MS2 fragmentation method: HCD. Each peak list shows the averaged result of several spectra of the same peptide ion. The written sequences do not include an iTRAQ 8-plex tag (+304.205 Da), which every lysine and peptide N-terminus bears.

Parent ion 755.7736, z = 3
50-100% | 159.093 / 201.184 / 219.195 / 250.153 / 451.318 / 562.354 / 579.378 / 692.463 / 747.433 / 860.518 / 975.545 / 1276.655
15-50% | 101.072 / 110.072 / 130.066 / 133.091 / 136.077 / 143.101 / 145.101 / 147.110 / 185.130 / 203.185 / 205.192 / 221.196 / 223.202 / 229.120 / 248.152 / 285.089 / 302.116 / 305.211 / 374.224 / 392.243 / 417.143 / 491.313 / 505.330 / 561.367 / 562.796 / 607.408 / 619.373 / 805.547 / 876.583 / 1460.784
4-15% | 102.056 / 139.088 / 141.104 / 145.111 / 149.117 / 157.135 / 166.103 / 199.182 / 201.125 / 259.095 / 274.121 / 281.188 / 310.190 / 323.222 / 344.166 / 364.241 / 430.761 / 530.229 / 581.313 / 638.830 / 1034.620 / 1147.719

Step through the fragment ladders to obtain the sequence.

Since the precursor at m/z 755.7736 has charge 3+, its neutral mass is 2264.299 Da.

y ions: C-terminus first, starting mass water plus a proton (19.018):
y1 451.318: +432.300 = K(+304.21)
y2 579.378: +128.060 = Q
y3 692.463: +113.085 = L/I
y4 805.547: +113.084 = L/I
y5 876.583: +71.036 = A
MH+ exceeds the last y ion by 1388.72, corresponding to a stretch that the mass alone does not identify

b series from the N-terminal end, starting value H+ (1.007):
b1 392.243: +391.236 = S with the terminal +304.21
b2 491.313: +99.070 = V
b3 619.373: +128.060 = Q
b4 747.433: +128.060 = Q
b5 860.518: +113.085 = L/I
b6 975.545: +115.027 = D
b8 1276.655: +301.110 = a gap that may be D + W (this step gives no order)
b10 1460.784: +184.129 = a gap that may be A + L/I (this step gives no order)

From b 1276.655, y 876.583 and the neutral mass: 113.08 = L/I

Partial sequence: SVQQLD[301.110 Da]LALLQK. L = Leu or Ile.

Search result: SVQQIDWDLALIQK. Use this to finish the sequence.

WD weighs 301.106, for the gap of 301.110.
Its calculated mass is 2264.299 Da, and the precursor gives 2264.299.

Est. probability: 99%
Fragment assignments:
* 101.072 = imm. Q
* 157.135 = int(LA-CO)
* 159.093 = imm. W
* 185.130 = int(LA)
* 201.125 = int(ID-CO)
* 229.120 = int(ID)
* 274.121 = int(DW-CO)
* 302.116 = int(DW)
* 305.211 = tag ion
* 392.243 = b1
* 417.143 = int(DWD)
* 451.318 = y1
* 491.313 = b2
* 530.229 = int(IDWD)
* 561.367 = y2-H2O
* 562.354 = y2-NH3
* 579.378 = y2
* 619.373 = b3
* 692.463 = y3
* 747.433 = b4
* 805.547 = y4
* 860.518 = b5
* 876.583 = y5
* 975.545 = b6
* 1276.655 = b8
* 1460.784 = b10